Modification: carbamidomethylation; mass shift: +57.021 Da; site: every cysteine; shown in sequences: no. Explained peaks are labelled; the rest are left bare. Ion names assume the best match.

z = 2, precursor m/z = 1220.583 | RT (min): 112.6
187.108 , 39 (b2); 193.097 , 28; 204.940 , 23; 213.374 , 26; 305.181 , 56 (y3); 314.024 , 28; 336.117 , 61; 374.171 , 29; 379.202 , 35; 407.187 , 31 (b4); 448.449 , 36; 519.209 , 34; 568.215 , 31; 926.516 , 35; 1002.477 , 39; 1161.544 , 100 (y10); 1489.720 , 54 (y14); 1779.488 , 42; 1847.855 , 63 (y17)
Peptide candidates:
- SVGYVSPNFGGTINELNQEESAK | high, 90%
Mods: none | Chemical formula: C105H162N28O39 | Calculated mass: 2439.1554 Da | Bonds covered: 6 of 22 | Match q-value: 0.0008 | Precursor neutral mass: 2439.151 Da | Order not shown by the fragments: S1-V2, G3-Y4, V5-S6, P7-F9, G10-I13, N14-E20, S21-K23

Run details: Sample details: organism: Helicobacter pylori. Cleavage enzyme: trypsin.